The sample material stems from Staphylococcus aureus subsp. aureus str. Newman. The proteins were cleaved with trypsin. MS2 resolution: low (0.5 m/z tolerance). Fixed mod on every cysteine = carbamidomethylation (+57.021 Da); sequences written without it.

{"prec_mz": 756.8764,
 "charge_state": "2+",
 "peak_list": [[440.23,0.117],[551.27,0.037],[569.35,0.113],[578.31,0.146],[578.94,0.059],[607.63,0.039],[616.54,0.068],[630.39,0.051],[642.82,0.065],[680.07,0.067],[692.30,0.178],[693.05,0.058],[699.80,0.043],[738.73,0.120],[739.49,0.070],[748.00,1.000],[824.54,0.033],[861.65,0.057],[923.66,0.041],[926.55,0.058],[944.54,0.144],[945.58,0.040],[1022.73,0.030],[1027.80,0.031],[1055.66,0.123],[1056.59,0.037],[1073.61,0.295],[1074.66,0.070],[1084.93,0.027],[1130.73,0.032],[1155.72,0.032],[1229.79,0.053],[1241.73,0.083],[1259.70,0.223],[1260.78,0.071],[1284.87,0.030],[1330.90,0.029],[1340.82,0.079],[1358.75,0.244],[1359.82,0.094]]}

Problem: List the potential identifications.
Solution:
- EVEAGR(+10.01)YEEWVK(+8.01) - confident

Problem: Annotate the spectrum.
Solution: 440.23 y3 | 569.35 y4 | 578.31 y9++ | 630.39 b10++ | 692.30 y11++ | 748.00 prec-H2O++ | 861.65 y6 | 926.55 b8-H2O | 944.54 b8 | 945.58 b8 iso1 | 1055.66 b9-H2O | 1073.61 b9 | 1074.66 b9 iso1 | 1155.72 y9 | 1241.73 b10-H2O | 1259.70 b10 | 1260.78 b10 iso1 | 1284.87 y10 | 1340.82 b11-H2O | 1358.75 b11 | 1359.82 b11 iso1

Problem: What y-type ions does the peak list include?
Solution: y3, y4, y6, y9, y10 and y11.

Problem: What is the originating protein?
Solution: Valine--tRNA ligase (valS, A6QHJ8), residues 11 to 22.